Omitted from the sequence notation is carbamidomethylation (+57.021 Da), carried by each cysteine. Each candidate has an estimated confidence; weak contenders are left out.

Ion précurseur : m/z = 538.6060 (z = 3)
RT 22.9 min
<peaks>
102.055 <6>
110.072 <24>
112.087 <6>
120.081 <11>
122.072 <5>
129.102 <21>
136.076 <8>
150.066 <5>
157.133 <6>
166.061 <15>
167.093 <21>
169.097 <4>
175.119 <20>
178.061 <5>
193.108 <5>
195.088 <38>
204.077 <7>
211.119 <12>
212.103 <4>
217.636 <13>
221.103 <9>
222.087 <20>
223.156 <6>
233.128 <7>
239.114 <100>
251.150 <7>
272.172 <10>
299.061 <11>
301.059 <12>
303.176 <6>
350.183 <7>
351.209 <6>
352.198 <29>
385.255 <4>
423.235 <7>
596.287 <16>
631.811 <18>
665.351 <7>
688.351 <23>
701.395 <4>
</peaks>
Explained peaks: 102.055 -> E immonium | 110.072 -> H immonium | 112.087 -> R-NH3 immonium | 136.076 -> Y immonium | 169.097 -> internal AP | 175.119 -> y1 | 211.119 -> a2 | 221.103 -> b2-H2O | 223.156 -> internal HL-CO | 239.114 -> b2 | 251.150 -> internal HL | 303.176 -> y2 | 351.209 -> y5++ | 352.198 -> b3 | 423.235 -> b4 | 596.287 -> y9++ | 631.811 -> y10++ | 688.351 -> y11++
Peptide: THLAPYS[Formyl]DELRQR (confidence 0.85)
Formula: C69H108N22O23; Intensity explained: 56%; Source protein: Apolipoprotein A-I (APOA1, P02647); Location: 185-197; Taxon: Homo sapiens; Stretches of unproven order: T1-H2, P5-D8, E9-R11

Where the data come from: Sample organism: Homo sapiens. Conditions of this sample: material: HDL from plasma; clinical group: healthy control (potential kidney donor). The protease here was trypsin. Source instrument: Q Exactive.